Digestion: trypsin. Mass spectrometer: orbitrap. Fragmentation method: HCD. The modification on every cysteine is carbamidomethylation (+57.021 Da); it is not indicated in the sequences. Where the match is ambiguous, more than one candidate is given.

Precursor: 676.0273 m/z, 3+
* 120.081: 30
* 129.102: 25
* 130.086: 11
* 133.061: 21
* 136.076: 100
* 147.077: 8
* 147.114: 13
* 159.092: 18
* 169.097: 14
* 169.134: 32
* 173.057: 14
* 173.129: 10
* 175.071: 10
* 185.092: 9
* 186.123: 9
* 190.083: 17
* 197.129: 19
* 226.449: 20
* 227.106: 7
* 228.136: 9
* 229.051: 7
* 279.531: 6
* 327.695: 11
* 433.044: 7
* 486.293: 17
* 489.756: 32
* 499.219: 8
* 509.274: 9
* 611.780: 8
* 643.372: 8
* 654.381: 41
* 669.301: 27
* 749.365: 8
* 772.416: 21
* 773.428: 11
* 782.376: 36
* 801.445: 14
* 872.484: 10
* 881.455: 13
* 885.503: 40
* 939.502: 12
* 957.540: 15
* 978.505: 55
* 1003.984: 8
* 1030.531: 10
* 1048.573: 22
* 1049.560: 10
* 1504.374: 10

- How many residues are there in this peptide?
  Residue count: 18.

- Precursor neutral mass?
  2025.060 Da, obtained as 3 × (m/z − 1.00728).

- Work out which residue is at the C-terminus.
  Lysine, K.

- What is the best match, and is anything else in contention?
  KLTVNSELYPVLCGSAFK (confidence 99%)

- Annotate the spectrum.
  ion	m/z
imm F	120.081
y1-H2O	129.102
y1-NH3	130.086
imm Y	136.076
y1	147.114
int. PV-CO	169.134
int. PV	197.129
y9 2+	489.756
y5	509.274
b6	643.372
y6	669.301
b7	772.416
y7	782.376
y8	881.455
b8	885.503
y9	978.505
b9	1048.573

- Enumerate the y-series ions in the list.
  y1, y5, y6, y7, y8 and y9.

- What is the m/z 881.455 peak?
  What appears at m/z 881.455 is y8, namely the last 8 residues (VLCGSAFK), charge 1+.